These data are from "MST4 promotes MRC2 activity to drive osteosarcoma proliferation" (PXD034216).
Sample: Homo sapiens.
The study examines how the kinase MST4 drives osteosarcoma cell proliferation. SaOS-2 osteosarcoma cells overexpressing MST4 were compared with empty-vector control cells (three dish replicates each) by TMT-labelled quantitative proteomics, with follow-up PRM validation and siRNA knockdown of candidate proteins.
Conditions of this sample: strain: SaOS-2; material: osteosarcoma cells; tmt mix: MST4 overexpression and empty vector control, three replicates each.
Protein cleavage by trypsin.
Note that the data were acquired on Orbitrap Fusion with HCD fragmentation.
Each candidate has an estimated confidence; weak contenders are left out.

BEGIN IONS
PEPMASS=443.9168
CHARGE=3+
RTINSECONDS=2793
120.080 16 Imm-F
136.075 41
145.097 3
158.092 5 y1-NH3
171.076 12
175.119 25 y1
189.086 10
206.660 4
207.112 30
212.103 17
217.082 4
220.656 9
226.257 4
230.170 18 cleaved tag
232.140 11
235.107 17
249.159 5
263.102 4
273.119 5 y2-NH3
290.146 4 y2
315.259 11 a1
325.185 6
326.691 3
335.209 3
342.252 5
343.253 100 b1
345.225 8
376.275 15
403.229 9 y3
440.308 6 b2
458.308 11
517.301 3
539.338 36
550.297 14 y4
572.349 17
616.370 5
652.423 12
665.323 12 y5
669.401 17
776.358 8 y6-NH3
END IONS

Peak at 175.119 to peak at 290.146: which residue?
The step is 115.027; aspartate (D) has residue mass 115.027 and matches it.

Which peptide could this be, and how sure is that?
(+229.16)-LPPQDFLDR (very strong, 99%)

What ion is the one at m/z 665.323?
The ion y5 accounts for m/z 665.323: the last 5 residues (DFLDR), charge 1+.

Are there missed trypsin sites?
No, none.

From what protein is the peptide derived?
Cytoskeleton-associated protein 4 (CKAP4, Q07065), residues 524 to 532.